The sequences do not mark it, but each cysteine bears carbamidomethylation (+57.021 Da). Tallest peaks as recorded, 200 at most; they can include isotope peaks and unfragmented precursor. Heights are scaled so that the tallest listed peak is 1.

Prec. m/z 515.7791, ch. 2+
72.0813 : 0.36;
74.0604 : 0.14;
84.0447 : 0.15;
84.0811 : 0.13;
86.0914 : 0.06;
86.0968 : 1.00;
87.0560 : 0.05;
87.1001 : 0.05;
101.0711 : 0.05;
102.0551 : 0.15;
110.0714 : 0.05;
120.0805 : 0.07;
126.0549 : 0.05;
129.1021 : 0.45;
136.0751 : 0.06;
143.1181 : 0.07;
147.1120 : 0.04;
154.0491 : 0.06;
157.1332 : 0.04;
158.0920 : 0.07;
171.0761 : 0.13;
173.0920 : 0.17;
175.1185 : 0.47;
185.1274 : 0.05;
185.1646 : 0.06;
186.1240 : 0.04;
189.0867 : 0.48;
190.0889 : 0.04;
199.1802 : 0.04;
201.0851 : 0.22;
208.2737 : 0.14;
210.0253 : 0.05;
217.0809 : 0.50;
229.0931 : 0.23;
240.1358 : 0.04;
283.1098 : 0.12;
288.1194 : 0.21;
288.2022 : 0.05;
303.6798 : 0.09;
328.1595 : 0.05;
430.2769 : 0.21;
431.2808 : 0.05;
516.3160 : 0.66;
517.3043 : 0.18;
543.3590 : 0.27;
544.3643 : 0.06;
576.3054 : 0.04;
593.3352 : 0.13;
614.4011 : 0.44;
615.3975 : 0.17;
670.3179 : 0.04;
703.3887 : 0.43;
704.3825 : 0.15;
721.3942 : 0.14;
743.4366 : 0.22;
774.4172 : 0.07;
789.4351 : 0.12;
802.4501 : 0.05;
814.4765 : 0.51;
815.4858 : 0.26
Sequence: SEAEALAALR
Match probability: 99%
Mods: none
Molecular formula: C43H75N13O16
Calculated mass: 1029.5455 Da
Error: -1.8 ppm
Observed mass: 1029.544 Da
Residues whose order the peaks leave open: S1-E2
Matched peaks:
175.1185  y1
288.2022  y2
430.2769  y4
543.3590  y5
614.4011  y6
743.4366  y7
814.4765  y8
217.0809  b2
288.1194  b3
158.0920  y1-NH3
189.0867  a2
157.1332  int. AL-CO
173.0920  int. EA-CO
185.1274  int. AL
201.0851  int. EA
84.0447  imm E-H2O
86.0968  imm L/I
102.0551  imm E
87.1001  imm L/I 13C
190.0889  a2 13C
431.2808  y4 13C
544.3643  y5 13C
815.4858  y8 13C

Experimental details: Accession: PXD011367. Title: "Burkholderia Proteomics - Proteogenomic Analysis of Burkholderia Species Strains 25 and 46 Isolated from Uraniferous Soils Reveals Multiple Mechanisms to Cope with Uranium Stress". The sample is from Burkholderia sp. H5.7(2011). The sample: strain: SRS-46; genome: SAMN08567954; material: cells; treatment: uranyl nitrate; dose: 1000 µM uranium; time: 1 day; medium: 4 M medium with 0.04% yeast extract. The proteins underwent trypsin digestion. For these measurements the instrument was Q Exactive.